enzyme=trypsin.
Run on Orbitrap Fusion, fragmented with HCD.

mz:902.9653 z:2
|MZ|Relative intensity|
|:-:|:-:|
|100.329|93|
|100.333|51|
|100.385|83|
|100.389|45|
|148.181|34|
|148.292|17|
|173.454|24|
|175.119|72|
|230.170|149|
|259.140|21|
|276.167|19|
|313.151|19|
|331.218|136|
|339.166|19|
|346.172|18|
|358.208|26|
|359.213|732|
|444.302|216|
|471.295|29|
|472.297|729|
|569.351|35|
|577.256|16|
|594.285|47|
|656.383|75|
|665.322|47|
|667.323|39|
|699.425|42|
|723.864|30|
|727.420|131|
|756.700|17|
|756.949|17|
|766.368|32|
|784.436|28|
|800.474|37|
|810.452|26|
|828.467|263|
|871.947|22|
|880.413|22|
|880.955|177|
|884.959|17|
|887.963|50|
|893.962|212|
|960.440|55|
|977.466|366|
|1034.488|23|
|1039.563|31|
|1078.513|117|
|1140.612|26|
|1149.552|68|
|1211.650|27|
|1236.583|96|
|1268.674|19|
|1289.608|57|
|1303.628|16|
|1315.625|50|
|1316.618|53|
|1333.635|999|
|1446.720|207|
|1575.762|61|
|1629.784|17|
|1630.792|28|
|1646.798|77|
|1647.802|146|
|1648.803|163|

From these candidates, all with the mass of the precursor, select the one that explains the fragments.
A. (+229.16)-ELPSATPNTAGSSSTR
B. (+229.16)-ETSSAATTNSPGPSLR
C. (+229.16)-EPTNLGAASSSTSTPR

A, that is, (+229.16)-ELPSATPNTAGSSSTR. b and y ions that find a matching peak: 24 for A, 7 for B and 6 for C.

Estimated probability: 99%
Fragment matches: 1333.64 (y14), 359.21 (b1), 472.30 (b2), 977.47 (y10), 828.47 (b6), 444.30 (a2), 893.96 (prec-H2O²⁺), 1446.72 (y15), 230.17 (cleaved tag), 331.22 (a1), 727.42 (b5), 1078.51 (y11), 1236.58 (y13), 656.38 (b4), 175.12 (y1), 1149.55 (y12), 960.44 (y10-NH3), 1316.62 (y14-NH3), 1315.63 (y14-H2O), 594.29 (y6), 665.32 (y7), 699.43 (a5), 667.32 (y14²⁺), 800.47 (a6), 569.35 (b3), 766.37 (y8), 1039.56 (b8), 723.86 (y15²⁺), 1211.65 (b10), 810.45 (b6-H2O), 1140.61 (b9), 880.41 (y9), 259.14 (y2-NH3), 313.15 (int TPN), 276.17 (y2), 1268.67 (b11), 346.17 (y3-NH3), 577.26 (y6-NH3)